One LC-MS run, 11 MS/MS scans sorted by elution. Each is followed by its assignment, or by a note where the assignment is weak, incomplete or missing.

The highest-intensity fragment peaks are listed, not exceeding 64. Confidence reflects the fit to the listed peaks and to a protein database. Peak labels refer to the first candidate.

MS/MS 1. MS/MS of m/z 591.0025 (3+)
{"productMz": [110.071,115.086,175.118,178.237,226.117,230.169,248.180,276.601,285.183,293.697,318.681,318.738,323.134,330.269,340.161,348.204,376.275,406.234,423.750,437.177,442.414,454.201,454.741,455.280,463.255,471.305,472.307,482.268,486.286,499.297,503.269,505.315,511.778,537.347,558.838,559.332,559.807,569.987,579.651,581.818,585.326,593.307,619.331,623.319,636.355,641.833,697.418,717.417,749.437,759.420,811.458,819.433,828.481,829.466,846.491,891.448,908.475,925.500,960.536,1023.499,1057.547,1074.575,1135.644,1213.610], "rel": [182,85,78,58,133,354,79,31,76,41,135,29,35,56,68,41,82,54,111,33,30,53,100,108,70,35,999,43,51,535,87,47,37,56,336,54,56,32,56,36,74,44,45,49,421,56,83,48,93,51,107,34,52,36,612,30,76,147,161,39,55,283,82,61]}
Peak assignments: y(1) at 175.118, y(4) at 499.297, y(5) at 636.355, y(5) 2+ at 318.681, y(6) at 749.437, y(7) at 846.491, y(7) 2+ at 423.750, y(8) at 960.536, y(9) at 1074.575, b(2) at 472.307, b(3) 2+ at 285.183, b(4) at 697.418, b(5) at 811.458, b(5) 2+ at 406.234, b(6) at 925.500, b(6) 2+ at 463.255, b(7) 2+ at 511.778, b(8) at 1135.644, y(4)-NH3 at 482.268, y(5)-NH3 at 619.331, y(7)-NH3 at 829.466, y(9)-NH3 at 1057.547, y(10)-NH3 2+ at 593.307, y(11)-NH3 2+ at 641.833, b(2)-NH3 at 455.280, b(6)-NH3 at 908.475, b(6)-NH3 2+ at 454.741, b(7)-NH3 2+ at 503.269, b(8)-NH3 2+ at 559.807, a(1) at 330.269, precursor-NH3 3+ at 585.326, internal PQ at 226.117, internal NPQ at 340.161, internal PIH at 348.204, internal NPQN at 454.201, immonium H at 110.071, tag ion at 230.169
Possible identities:
#1 K[TMT6plex]NPQNNPIHPNLR, probability 80%
#2 [TMT6plex]-KNPQNNPIHPNLR, probability 20%
Measured neutral mass: 1769.986 Da

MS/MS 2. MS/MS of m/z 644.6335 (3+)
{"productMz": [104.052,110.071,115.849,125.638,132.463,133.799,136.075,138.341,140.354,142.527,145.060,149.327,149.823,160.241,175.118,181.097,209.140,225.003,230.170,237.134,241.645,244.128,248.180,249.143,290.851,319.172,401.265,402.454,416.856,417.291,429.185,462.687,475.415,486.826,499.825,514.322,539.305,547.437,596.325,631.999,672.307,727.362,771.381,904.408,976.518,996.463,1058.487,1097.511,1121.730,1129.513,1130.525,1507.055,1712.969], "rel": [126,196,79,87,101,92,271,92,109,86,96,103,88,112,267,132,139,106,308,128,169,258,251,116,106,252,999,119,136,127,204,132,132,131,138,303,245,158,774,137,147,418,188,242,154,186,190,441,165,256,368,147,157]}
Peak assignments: y(1) at 175.118, y(4) 2+ at 241.645, y(5) at 539.305, y(6) at 596.325, y(7) at 727.362, b(2) at 145.060, b(3) at 244.128, b(6) at 672.307, b(7) at 771.381, b(10) at 1058.487, y(10)-CH4SO at 996.463, y(11)-CH4SO at 1097.511, internal YQH at 429.185, immonium M at 104.052, immonium H at 110.071, immonium Y at 136.075
Possible identities:
#1 SGVYQHVTGEM[Oxidation]MGGHAVR, probability 95%
Modified residues: oxidation on M11
Precursor mass error: +0.4 ppm
Intensity explained: 39%
Measured neutral mass: 1930.879 Da

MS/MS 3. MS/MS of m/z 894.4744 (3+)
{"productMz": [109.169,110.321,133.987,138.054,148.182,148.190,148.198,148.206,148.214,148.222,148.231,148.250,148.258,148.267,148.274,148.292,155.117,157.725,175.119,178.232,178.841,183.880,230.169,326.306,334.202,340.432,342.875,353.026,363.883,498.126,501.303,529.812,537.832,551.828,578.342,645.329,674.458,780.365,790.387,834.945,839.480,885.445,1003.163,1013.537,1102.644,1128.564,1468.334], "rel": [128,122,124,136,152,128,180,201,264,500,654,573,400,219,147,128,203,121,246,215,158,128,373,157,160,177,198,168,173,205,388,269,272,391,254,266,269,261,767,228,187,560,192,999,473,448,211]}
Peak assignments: y(1) at 175.119, y(6) at 645.329, y(10) at 1013.537, y(11) at 1128.564, y(15) 2+ at 790.387, b(2) at 674.458, b(5) 2+ at 501.303, b(6) at 1102.644, b(6) 2+ at 551.828, b(11) 2+ at 834.945, tag ion at 230.169
Possible identities:
#1 [TMT6plex]-SK[TMT6plex]PTETPPEQN[Deamidated]GPLTPQASSR, probability 90%
Modified residues: a TMT 6/10/11-plex tag on the N-terminus, a TMT 6/10/11-plex tag on K2 and deamidation on N11
Precursor mass error: -2.2 ppm
Intensity explained: 37%
Measured neutral mass: 2680.401 Da

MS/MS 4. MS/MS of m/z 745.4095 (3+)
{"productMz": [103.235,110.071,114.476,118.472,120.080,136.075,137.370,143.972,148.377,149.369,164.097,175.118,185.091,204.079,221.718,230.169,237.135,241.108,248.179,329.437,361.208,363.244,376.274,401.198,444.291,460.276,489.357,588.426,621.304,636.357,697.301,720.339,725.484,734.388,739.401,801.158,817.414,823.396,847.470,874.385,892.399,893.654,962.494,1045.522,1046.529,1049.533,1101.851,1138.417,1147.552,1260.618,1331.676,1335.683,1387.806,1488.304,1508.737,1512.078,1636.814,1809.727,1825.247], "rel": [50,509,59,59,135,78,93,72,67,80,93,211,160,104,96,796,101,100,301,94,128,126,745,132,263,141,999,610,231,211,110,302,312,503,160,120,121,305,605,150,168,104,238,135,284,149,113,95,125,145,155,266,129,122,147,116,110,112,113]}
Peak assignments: y(1) at 376.274, y(2) at 489.357, y(3) at 588.426, y(4) at 725.484, y(4) 2+ at 363.244, y(9) 2+ at 636.357, b(3) at 621.304, b(4) at 734.388, b(5) at 847.470, b(6) at 962.494, b(7) at 1049.533, b(11) at 1508.737, b(12) 2+ at 823.396, b(9)-H2O at 1260.618, precursor-NH3 3+ at 739.401, internal HV at 237.135, immonium H at 110.071, immonium F at 120.080, tag ion at 230.169
Possible identities:
#1 [TMT6plex]-DEFLIN[Deamidated]SQTTEHVIK[TMT6plex] isolated at M+1, probability 90%
Modified residues: a TMT 6/10/11-plex tag on the N-terminus, deamidation on N6 and a TMT 6/10/11-plex tag on K15
Intensity explained: 57%
Measured neutral mass: 2233.207 Da (M+1 peak)

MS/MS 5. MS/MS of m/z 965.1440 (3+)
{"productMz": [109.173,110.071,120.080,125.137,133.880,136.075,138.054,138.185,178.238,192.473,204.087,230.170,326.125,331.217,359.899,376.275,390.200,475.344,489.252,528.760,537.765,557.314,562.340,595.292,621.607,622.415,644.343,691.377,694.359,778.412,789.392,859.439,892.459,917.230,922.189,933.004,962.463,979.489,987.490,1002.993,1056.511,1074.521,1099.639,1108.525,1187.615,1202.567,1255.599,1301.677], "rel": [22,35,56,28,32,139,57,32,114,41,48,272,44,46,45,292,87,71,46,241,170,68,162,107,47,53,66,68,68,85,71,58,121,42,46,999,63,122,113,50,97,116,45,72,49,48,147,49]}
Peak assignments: y(1) at 376.275, y(3) at 562.340, y(4) at 691.377, y(5) at 778.412, y(6) at 892.459, y(7) at 979.489, y(8) at 1108.525, y(9) at 1255.599, b(1) at 331.217, b(3) at 557.314, b(4) at 644.343, b(7) at 859.439, b(8) at 987.490, b(9) at 1074.521, b(10) at 1187.615, y(7)-NH3 at 962.463, b(9)-H2O at 1056.511, immonium F at 120.080, immonium Y at 136.075, tag ion at 230.170
Possible identities:
#1 [TMT6plex]-TPESTGGQSLSTYVFESNSEGEK[TMT6plex] isolated at M+1, probability 99%
Modified residues: a TMT 6/10/11-plex tag on the N-terminus and a TMT 6/10/11-plex tag on K23
Intensity explained: 45%
Measured neutral mass: 2892.410 Da (M+1 peak)

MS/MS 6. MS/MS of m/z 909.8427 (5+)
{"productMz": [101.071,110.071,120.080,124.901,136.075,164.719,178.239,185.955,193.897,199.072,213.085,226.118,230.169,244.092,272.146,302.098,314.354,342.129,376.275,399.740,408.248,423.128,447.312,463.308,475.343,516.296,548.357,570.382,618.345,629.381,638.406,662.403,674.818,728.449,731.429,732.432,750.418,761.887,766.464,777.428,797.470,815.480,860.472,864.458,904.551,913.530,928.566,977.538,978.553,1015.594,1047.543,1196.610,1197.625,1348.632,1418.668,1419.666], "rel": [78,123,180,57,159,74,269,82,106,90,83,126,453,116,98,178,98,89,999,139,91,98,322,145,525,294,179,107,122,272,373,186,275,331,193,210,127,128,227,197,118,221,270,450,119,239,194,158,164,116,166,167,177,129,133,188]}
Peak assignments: y(1) at 376.275, y(2) at 475.343, y(3) at 638.406, y(4) at 766.464, y(5) at 913.530, b(3) at 516.296, b(4) at 629.381, b(5) at 728.449, b(6) at 815.480, b(7) at 928.566, b(8) at 1015.594, y(8)-NH3 at 1196.610, b(6)-H2O at 797.470, internal PQ at 226.118, internal NE at 244.092, immonium Q at 101.071, immonium F at 120.080, immonium Y at 136.075, tag ion at 230.169
Possible identities:
#1 [TMT6plex]-TGQLVSLSEQNLVDC[Carbamidomethyl]SRPQGNEGC[Carbamidomethyl]N[Deamidated]GGLMDNAFQYVK[TMT6plex], probability 65%
#2 [TMT6plex]-TGQLVSLSEQNLVDC[Carbamidomethyl]SRPQGN[Deamidated]EGC[Carbamidomethyl]NGGLMDNAFQYVK[TMT6plex], probability 15%
#3 [TMT6plex]-TGQLVSLSEQNLVDC[Carbamidomethyl]SRPQGNEGC[Carbamidomethyl]NGGLMDN[Deamidated]AFQYVK[TMT6plex], probability 5%
Measured neutral mass: 4544.177 Da

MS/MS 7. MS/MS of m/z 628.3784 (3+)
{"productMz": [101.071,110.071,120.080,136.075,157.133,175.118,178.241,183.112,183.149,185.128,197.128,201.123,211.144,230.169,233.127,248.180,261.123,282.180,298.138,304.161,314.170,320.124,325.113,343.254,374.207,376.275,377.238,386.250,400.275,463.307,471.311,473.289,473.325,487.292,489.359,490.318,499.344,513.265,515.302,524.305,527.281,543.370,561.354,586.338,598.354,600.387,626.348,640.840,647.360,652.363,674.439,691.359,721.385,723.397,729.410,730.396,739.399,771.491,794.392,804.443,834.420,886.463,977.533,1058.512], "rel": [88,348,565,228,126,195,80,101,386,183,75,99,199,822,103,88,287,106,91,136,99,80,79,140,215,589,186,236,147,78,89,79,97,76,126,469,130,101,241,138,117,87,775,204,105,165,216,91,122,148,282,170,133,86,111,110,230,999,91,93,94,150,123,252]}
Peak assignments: y(1) at 376.275, y(2) at 490.318, y(3) at 561.354, y(4) at 674.439, y(5) at 771.491, y(5) 2+ at 386.250, b(2) at 185.128, b(3) at 314.170, b(6) at 527.281, b(7) at 626.348, b(8) at 723.397, b(9) at 886.463, y(2)-NH3 at 473.289, a(2) at 157.133, a(7) at 598.354, internal PLA at 282.180, internal PYL at 374.207, internal PYLL at 487.292, immonium Y at 136.075, tag ion at 230.169
Possible identities:
#1 IAEVGGVPYLLPLANK[TMT6plex], probability 99%
Modified residues: a TMT 6/10/11-plex tag on K16
Precursor mass error: +0.2 ppm
Intensity explained: 47%
Measured neutral mass: 1882.113 Da

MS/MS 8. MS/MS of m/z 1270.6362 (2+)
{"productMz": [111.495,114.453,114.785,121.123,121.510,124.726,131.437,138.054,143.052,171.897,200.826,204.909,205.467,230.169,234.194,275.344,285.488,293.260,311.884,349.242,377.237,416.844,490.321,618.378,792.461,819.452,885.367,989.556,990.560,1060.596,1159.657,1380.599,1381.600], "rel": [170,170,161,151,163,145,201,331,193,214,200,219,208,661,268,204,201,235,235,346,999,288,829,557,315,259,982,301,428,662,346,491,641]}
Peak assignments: y(6) at 885.367, y(11) at 1380.599, b(1) at 377.237, b(2) at 490.321, b(3) at 618.378, b(5) at 819.452, b(7) at 989.556, b(8) at 1060.596, b(9) at 1159.657, a(1) at 349.242, tag ion at 230.169, b(7) isotope at 990.560, y(11) isotope at 1381.600
Possible identities:
#1 [TMT6plex]-FLQNSLGAVPSPVDC[Carbamidomethyl]YLC[Carbamidomethyl]NR isolated at M+1, probability 90%
Modified residues: a TMT 6/10/11-plex tag on the N-terminus, carbamidomethylation on C15 and carbamidomethylation on C18
Intensity explained: 64%
Measured neutral mass: 2539.258 Da (M+1 peak)

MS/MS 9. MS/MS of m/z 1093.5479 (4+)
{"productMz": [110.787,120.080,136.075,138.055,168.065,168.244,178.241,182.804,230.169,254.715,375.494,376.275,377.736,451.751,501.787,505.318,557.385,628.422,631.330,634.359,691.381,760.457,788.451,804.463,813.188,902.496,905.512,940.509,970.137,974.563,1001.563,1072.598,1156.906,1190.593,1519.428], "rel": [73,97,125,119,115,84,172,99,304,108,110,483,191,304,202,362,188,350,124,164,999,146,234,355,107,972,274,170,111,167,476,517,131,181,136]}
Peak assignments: y(1) at 376.275, y(2) at 505.318, y(3) at 634.359, y(4) at 691.381, y(5) at 804.463, y(6) at 905.512, y(19) 2+ at 1190.593, y(29) 3+ at 1156.906, b(3) at 557.385, b(4) at 628.422, b(5) at 788.451, b(7) at 902.496, b(8) at 1001.563, b(9) at 1072.598, a(5) at 760.457, immonium F at 120.080, immonium Y at 136.075, tag ion at 230.169
Possible identities:
#1 [TMT6plex]-LTLAC[Carbamidomethyl]GGVALNSFDDLNPDC[Carbamidomethyl]LGHAGLVYEYTLGEEK[TMT6plex] isolated at M+1, probability 85%
Modified residues: a TMT 6/10/11-plex tag on the N-terminus, carbamidomethylation on C5, carbamidomethylation on C20 and a TMT 6/10/11-plex tag on K36
Intensity explained: 73%
Measured neutral mass: 4370.162 Da (M+1 peak)

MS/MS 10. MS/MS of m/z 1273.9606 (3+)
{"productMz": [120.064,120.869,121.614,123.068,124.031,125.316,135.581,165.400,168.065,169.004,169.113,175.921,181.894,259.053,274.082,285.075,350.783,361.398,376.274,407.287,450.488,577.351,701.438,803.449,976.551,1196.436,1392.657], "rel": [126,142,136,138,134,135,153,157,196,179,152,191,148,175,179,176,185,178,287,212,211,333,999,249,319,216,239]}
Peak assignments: y(1) at 376.274, y(4) at 701.438, y(7) at 976.551, b(3) at 577.351, b(5) at 803.449, b(10) at 1392.657
Possible identities:
#1 [TMT6plex]-ISFPETTEEELEEIASENSDSIYSSTPEVK[TMT6plex] isolated at M+1, probability 60%
Measured neutral mass: 3818.860 Da (M+1 peak)

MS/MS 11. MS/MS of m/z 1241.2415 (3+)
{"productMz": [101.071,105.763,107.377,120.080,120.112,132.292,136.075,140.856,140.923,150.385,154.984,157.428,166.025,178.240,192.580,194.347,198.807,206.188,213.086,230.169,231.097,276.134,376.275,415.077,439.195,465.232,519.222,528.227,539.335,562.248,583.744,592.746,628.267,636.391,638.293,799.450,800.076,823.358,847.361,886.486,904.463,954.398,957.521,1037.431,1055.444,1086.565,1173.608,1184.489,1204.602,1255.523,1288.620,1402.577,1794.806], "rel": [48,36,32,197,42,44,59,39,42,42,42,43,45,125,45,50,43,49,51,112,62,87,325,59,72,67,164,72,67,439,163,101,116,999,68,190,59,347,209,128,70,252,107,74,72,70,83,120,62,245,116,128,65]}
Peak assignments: y(1) at 376.275, y(2) at 539.335, y(3) at 636.391, y(4) at 799.450, y(5) at 886.486, y(6) at 957.521, y(7) at 1086.565, y(9) at 1288.620, b(3) at 562.248, b(6) at 823.358, b(7) at 954.398, b(8) at 1055.444, b(9) at 1184.489, b(10) at 1255.523, b(8)-H2O at 1037.431, internal TE-H2O at 213.086, internal TE at 231.097, internal FQ at 276.134, internal FQY at 439.195, immonium Q at 101.071, immonium F at 120.080, immonium Y at 136.075, tag ion at 230.169
Possible identities:
#1 [TMT6plex]-GC[Carbamidomethyl]N[Deamidated]GGFMTEAFQYIIDNNGIDSEASYPYK[TMT6plex] isolated at M+1, probability 90%
Modified residues: a TMT 6/10/11-plex tag on the N-terminus, carbamidomethylation on C2, deamidation on N3 and a TMT 6/10/11-plex tag on K29
Intensity explained: 66%
Measured neutral mass: 3720.703 Da (M+1 peak)

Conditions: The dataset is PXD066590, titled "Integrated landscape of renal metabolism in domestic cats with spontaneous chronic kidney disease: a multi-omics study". The sample was taken from Felis catus. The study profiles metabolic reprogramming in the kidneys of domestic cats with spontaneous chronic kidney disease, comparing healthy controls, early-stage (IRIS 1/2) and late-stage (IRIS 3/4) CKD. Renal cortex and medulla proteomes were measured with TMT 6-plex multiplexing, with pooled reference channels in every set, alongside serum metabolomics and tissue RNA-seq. Digestion of the proteins employed trypsin. Spectrometer: Orbitrap Fusion Lumos.